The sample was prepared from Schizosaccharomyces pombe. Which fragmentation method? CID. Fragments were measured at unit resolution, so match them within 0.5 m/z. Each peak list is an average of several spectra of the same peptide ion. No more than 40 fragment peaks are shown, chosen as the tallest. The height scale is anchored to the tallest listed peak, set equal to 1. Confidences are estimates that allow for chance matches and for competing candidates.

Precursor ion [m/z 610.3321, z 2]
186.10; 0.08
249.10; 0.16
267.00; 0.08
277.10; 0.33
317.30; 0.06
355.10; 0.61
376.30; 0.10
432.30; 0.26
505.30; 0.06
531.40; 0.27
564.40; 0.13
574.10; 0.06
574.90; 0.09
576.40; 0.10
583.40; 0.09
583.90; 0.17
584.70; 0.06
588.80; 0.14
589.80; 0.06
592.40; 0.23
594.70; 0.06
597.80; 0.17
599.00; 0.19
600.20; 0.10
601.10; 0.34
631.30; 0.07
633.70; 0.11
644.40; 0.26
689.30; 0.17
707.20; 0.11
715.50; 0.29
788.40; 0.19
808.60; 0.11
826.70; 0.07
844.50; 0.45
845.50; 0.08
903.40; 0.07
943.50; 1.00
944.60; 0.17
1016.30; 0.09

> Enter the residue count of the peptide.
11 residues in total.

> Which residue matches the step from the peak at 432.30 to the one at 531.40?
The gap equals 99.10 and corresponds to valine (V), which has a residue mass of 99.07.

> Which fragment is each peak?
317.30,y3
432.30,y4
531.40,y5
644.40,y6
715.50,y7
844.50,y8
943.50,y9
277.10,b2
376.30,b3
505.30,b4
576.40,b5
689.30,b6
788.40,b7
903.40,b8
186.10,y2-H2O
249.10,a2
601.10,prec-H2O²⁺
845.50,y8 13C
944.60,y9 13C

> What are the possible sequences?
#1 FEVEALVDLGK | very strong

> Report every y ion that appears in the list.
y3, y4, y5, y6, y7, y8 and y9.

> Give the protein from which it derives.
Uncharacterized membrane protein C6F6.13c (SPAC607.08c, Q9US10), residues 306 to 316.

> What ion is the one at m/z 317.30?
The peak at m/z 317.30 comes from y3, that is, the last 3 residues (LGK), charge 1+.

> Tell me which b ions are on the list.
b2, b3, b4, b5, b6, b7 and b8.